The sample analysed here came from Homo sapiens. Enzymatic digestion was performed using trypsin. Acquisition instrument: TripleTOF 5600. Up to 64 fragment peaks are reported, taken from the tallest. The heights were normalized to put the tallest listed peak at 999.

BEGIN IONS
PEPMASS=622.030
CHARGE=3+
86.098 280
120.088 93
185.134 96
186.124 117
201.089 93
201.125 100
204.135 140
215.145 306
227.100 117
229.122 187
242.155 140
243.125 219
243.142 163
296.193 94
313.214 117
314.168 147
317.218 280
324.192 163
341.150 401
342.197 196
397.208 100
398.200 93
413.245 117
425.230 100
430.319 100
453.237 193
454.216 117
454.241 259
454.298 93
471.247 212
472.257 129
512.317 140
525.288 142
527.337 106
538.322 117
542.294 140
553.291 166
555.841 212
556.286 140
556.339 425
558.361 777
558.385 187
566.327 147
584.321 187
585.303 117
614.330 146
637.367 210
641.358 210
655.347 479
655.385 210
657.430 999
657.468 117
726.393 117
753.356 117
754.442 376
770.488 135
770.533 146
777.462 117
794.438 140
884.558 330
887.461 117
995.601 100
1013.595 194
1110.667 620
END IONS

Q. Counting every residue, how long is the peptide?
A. 18 residues.

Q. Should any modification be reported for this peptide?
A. Negative.

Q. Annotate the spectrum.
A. 204.14 y2 +GK, 317.22 y3 +L, 558.36 y6 +GAI, 657.43 y7 +V, 884.56 y9 +NL, 1013.60 y10 +E, 1110.67 y11 +P, 555.84 y11^2, 342.20 b3 +ELV, 471.25 b4 +E, 584.32 b5 +I, 754.44 b7 +AV, 186.12 y2-H2O, 995.60 y10-H2O, 324.19 b3-H2O, 453.24 b4-H2O, 566.33 b5-H2O, 637.37 b6-H2O, 556.34 a5, 397.21 internal-AVPE, 86.10 imm L/I

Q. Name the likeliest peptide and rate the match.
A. ELVEIAVPENLVGAILGK
Confidence: 99%
Not ruled out: nothing close

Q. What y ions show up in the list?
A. y2, y3, y6, y7, y9, y10 and y11.

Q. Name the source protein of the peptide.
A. RNA-binding protein Nova-2 (NOVA2, Q9UNW9), residues 407 to 424.

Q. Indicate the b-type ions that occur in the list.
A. b3, b4, b5 and b7.